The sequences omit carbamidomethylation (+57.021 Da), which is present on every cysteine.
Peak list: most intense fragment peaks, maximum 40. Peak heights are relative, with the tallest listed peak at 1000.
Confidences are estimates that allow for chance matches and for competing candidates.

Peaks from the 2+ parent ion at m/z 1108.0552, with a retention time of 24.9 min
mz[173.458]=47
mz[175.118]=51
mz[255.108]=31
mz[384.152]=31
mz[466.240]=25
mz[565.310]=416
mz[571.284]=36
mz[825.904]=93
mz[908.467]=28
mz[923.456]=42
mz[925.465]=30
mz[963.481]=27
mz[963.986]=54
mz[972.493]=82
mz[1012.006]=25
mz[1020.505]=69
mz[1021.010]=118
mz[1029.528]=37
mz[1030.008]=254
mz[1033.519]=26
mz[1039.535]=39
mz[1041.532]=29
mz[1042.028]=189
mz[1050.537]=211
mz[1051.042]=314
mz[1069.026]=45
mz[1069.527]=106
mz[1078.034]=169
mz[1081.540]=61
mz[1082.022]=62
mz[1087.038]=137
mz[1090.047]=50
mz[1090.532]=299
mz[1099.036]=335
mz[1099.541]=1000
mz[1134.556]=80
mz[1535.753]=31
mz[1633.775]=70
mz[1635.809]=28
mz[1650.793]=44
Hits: {"DREVAPAWRPNGSVDVQYR": "99%"}
Mass error: +1.3 ppm; Share of listed intensity explained: 71%; Bonds covered: 10 of 18; Source protein: Major outer membrane protein (HMPREF0397_1003, D5RCR8); Position in protein: 47-65; Species: Fusobacterium nucleatum; Measured neutral mass: 2214.096 Da; Order not shown by the fragments: E3-A5, P6-W8, P10-N11, G12-V14, Q17-Y18
Annotated peaks: 175.118 = y1, 466.240 = y3, 565.310 = y4, 923.456 = y8, 1134.556 = y10, 972.493 = y17^2, 1050.537 = y18^2, 571.284 = b5, 925.465 = b8, 1081.540 = b9, 1535.753 = b14, 1650.793 = b15, 825.904 = b15^2, 1021.010 = b18^2, 963.481 = y17-H2O^2, 963.986 = y17-NH3^2, 1041.532 = y18-H2O^2, 1042.028 = y18-NH3^2, 255.108 = b2-NH3, 384.152 = b3-NH3, 1633.775 = b15-NH3, 1012.006 = b18-H2O^2, 1099.036 = precursor-H2O^2, 1099.541 = precursor-NH3^2, 1051.042 = y18^2 13C

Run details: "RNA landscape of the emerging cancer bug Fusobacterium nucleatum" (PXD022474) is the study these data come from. The biological material was derived from Fusobacterium nucleatum subsp. nucleatum ATCC 23726. Sample details: strain: ATCC 23726. Digest: trypsin. Spectra from Orbitrap Fusion, fragmentation method HCD.